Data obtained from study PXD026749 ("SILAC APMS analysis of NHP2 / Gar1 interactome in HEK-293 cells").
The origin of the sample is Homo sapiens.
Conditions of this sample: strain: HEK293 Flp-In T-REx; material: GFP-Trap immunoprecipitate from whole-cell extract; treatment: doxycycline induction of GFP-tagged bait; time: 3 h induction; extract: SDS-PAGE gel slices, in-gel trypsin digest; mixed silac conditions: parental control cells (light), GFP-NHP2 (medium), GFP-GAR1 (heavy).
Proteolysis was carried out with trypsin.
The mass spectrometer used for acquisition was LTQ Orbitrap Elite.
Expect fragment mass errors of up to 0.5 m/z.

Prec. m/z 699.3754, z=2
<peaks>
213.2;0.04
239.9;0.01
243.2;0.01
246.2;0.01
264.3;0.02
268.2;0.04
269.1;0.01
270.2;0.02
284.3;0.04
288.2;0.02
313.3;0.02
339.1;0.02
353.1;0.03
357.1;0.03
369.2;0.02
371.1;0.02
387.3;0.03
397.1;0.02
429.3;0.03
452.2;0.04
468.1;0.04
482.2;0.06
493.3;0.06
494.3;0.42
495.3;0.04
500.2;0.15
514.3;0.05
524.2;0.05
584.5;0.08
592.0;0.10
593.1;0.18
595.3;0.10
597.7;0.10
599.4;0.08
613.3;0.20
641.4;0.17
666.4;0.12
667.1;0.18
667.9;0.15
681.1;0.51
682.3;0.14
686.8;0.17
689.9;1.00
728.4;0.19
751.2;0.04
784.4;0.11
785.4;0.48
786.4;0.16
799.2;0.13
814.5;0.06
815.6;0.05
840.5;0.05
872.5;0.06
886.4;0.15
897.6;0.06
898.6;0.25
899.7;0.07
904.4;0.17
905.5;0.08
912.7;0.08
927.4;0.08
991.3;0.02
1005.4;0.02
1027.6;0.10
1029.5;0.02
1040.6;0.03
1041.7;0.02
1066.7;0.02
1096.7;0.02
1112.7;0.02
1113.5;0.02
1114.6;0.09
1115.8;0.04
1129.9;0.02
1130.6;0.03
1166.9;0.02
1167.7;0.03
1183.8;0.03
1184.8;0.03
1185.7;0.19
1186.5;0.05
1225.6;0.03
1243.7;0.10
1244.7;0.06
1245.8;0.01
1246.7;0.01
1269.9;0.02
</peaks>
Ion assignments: [(268.2, "y2 +LK[+8.0142]"), (494.3, "y4 +PE"), (641.4, "y5 +M[+15.9949]"), (728.4, "y6 +S"), (785.4, "y7 +G"), (898.6, "y8 +L"), (1027.6, "y9 +E"), (514.3, "y9 2+"), (1114.6, "y10 +S"), (1185.7, "y11 +A"), (213.2, "b2 +VI"), (284.3, "b3 +A"), (371.1, "b4 +S"), (500.2, "b5 +E"), (613.3, "b6 +L"), (904.4, "b9 +GSM[+15.9949]"), (1130.6, "b11 +PE"), (1243.7, "b12 +L"), (584.5, "y11-H2O 2+"), (482.2, "b5-H2O"), (886.4, "b9-H2O"), (1225.6, "b12-H2O"), (689.9, "prec-H2O 2+"), (495.3, "y4 isotope"), (786.4, "y7 isotope"), (899.7, "y8 isotope"), (905.5, "b9 isotope"), (1115.8, "y10 isotope"), (1186.5, "y11 isotope"), (1244.7, "b12 isotope")]
Possible peptides:
* VIASELGSM[+15.9949]PELK[+8.0142] | 99%
Elemental formula: C54[13C]6H104N12[15N]2O21S
Calculated mass: 1396.7363 Da
Matched intensity: 57%
Protein match: Leucine--tRNA ligase, cytoplasmic (LARS1, Q9P2J5)
Protein positions: 971-983
Species: Homo sapiens
Precursor neutral mass: 1396.736 Da
Order not fixed by the main ion series: V1-I2, P10-E11